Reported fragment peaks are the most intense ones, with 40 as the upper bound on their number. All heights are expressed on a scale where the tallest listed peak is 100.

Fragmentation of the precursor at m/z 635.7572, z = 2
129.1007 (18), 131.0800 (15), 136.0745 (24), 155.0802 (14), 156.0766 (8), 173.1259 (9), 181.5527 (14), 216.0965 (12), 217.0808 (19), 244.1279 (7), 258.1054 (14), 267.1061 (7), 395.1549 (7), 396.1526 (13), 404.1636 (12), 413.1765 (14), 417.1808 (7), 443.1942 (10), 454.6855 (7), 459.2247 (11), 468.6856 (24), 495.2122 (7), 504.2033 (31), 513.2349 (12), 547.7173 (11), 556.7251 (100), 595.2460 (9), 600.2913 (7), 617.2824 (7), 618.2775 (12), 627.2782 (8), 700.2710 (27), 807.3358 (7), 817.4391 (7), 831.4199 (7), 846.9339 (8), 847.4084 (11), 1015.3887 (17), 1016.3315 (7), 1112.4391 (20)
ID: SAPGSGNPC(+57.02)HEAS
Confidence in the match: 90%
Runners-up: n/a
Chemical formula: C49H75N17O21S
Calculated monoisotopic mass: 1269.5044 Da
Mass error: -3.6 ppm
Matched intensity: 35%
Bonds covered: 4 of 12
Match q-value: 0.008
Observed mass: 1269.500 Da
Peak labels: y(11) 2+ 556.73, y(6) 700.27, y(11) 1112.44, y(10) 1015.39, a(2) 131.08, internal-PGSGN 413.18, b(11) 2+ 547.72

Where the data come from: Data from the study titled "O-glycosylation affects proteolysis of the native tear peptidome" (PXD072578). Organism of origin: Homo sapiens. The sample: material: tear fluid; extract: endogenous peptides (10 kDa filtrate). No protease was used to prepare these peptides. These are HCD spectra acquired on Orbitrap Eclipse.